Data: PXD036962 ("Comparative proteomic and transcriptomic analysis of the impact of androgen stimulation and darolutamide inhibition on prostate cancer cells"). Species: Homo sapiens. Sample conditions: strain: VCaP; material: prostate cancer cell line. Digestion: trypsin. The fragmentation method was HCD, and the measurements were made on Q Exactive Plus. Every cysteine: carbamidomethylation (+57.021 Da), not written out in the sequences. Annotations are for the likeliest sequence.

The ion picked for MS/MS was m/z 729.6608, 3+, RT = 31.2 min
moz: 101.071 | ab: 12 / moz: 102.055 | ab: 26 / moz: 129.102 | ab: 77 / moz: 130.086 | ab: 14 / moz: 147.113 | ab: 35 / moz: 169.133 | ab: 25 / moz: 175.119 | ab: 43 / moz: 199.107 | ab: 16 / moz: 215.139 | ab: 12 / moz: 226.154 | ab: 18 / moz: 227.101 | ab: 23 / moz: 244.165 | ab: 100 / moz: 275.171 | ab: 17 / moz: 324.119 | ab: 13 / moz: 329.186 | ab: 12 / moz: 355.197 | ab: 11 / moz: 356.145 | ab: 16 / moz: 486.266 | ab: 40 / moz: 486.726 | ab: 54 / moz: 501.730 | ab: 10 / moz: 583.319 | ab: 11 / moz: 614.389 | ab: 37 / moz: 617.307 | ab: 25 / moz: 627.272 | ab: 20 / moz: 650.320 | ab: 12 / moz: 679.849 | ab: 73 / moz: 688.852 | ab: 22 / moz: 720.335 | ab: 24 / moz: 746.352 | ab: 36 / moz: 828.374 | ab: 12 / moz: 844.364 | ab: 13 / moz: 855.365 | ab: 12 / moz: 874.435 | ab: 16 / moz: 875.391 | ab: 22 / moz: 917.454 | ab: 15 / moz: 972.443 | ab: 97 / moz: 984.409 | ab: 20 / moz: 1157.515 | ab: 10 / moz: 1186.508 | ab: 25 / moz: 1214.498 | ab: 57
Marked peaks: 102.055 E immonium; 175.119 y1+; 356.145 internal PEE; 486.266 y4+; 486.726 y8++; 617.307 y5+; 746.352 y6+; 875.391 y7+; 972.443 y8+; 1157.515 y11+
Best hit: GKDKDGDGEGAGGAPEEMPVDR
P(correct): 0.90
Formula: C87H139N27O37S
Mass error: +2.7 ppm
Bond coverage: 7 of 21
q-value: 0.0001
Protein match: Retinoic acid receptor RXR-beta (RXRB, P28702)
Location: 282-303
Order not shown by the fragments: G1-A11, G12-A14, P19-D21